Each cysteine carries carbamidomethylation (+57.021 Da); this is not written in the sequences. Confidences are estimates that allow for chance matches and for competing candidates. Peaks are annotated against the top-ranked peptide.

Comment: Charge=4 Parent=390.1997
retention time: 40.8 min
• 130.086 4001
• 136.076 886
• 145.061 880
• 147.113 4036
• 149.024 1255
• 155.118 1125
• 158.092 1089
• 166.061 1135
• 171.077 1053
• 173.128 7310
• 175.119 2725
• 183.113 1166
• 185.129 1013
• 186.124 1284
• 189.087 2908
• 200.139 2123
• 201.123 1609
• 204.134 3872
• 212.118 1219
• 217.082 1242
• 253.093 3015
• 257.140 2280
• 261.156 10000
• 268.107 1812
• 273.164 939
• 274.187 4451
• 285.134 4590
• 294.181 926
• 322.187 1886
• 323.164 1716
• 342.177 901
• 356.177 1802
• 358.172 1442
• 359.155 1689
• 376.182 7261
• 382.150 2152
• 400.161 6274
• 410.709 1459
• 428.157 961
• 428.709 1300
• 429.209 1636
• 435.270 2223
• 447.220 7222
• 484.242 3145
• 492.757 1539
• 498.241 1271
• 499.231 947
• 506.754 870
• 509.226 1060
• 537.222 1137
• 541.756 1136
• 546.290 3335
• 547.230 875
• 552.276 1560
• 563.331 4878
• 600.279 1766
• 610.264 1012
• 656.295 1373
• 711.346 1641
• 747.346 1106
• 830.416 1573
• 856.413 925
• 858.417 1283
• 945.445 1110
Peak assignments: y1-NH3 at 130.09, y1 at 147.11, y2-H2O at 186.12, y2 at 204.13, y3 at 261.16, y7(2+) at 342.18, b6-NH3(2+) at 356.18, y4-H2O at 358.17, y4-NH3 at 359.16, y4 at 376.18, internal FHD at 400.16, y5 at 447.22, b8-NH3(2+) at 498.24, internal VFHD at 499.23, b8(2+) at 506.75, internal HDFH at 537.22, y10(2+) at 541.76, y6 at 546.29, internal FHDF at 547.23, b6-NH3 at 711.35, y8 at 830.42, b7-NH3 at 858.42, y9 at 945.45
Hits:
- KTVFHDFHVAN(deam)GGK (99%)
Modifications: deamidation on N11
Theoretical neutral mass: 1556.7736 Da
Mass error: -2.5 ppm
Explained intensity: 45%
Backbone bonds with an ion: 10 of 13
From protein: Aminomethyltransferase (KK1_004552, A0A151STU4)
Taxon: Cajanus cajan
Residues whose order the peaks leave open: K1-F4

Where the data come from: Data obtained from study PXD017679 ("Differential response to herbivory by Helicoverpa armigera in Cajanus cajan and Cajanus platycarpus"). The material is from Cajanus cajan. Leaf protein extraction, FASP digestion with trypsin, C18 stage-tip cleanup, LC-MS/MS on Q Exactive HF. Protease used: trypsin. MS used: Q Exactive HF.